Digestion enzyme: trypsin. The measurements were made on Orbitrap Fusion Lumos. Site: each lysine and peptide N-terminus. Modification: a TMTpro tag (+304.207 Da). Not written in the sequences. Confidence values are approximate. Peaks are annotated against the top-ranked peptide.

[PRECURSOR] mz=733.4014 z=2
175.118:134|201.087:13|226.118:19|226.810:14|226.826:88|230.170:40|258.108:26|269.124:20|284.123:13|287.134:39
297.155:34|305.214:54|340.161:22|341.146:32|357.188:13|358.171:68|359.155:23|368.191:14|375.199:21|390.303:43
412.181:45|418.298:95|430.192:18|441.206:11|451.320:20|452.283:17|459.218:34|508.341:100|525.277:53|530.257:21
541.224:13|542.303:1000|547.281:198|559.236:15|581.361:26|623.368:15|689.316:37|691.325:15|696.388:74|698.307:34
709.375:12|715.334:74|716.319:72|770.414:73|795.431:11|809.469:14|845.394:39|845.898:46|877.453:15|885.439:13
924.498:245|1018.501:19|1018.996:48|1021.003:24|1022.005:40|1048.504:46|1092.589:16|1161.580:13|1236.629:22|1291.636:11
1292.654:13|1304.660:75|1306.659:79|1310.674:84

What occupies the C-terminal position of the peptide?
Arginine, R.

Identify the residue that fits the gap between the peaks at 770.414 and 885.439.
Observed 115.025, residue mass 115.027, matched to aspartate (D).

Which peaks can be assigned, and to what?
175.12: y1 +R, 542.30: y5, 770.41: y7 +LD, 885.44: y8 +D, 1048.50: y9 +Y, 418.30: b1 +I, 581.36: b2 +Y, 696.39: b3 +D, 809.47: b4 +L, 924.50: b5 +D, 1092.59: b7 +PA, 357.19: y3-NH3, 525.28: y5-NH3, 390.30: a1, 284.12: int DPA, 297.16: int PAQ, 368.19: int PAQA, 412.18: int DPAQ, 305.21: tag ion

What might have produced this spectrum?
IYDLDPAQAR (prob. 99%)